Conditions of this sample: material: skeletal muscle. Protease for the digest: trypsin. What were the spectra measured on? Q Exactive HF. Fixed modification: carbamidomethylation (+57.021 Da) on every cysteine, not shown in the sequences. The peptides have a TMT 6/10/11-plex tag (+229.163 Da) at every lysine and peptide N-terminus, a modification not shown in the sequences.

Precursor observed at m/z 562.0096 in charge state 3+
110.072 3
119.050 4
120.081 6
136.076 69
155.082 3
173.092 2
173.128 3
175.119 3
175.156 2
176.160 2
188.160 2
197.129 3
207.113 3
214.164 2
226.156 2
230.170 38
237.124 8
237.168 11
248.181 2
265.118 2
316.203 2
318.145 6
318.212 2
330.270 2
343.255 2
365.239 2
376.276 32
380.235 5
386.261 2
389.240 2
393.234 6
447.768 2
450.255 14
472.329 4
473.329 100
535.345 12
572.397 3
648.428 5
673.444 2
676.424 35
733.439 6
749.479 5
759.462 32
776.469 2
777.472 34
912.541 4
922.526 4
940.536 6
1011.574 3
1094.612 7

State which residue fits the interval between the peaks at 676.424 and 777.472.
The spacing of 101.048 matches threonine (T), whose residue mass is 101.048.

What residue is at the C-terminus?
Lysine, K.

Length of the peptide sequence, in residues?
Length: 11 residues.

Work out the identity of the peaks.
376.276	y1 +K
473.329	y2 +P
237.168	y2²⁺
572.397	y3 +V
673.444	y4 +T
393.234	b1 +Y
450.255	b2 +G
676.424	b4 +LL
777.472	b5 +T
940.536	b6 +Y
1011.574	b7 +A
759.462	b5-H2O
922.526	b6-H2O
1094.612	b8-H2O
365.239	a1
535.345	a3
648.428	a4
749.479	a5
912.541	a6
155.082	int(AT-H2O)
173.092	int(AT)
197.129	int(VP)
237.124	int(TY-CO)
265.118	int(TY)
136.076	immonium Y
230.170	cleaved tag

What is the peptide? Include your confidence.
YGLLTYATVPK (high, 99%)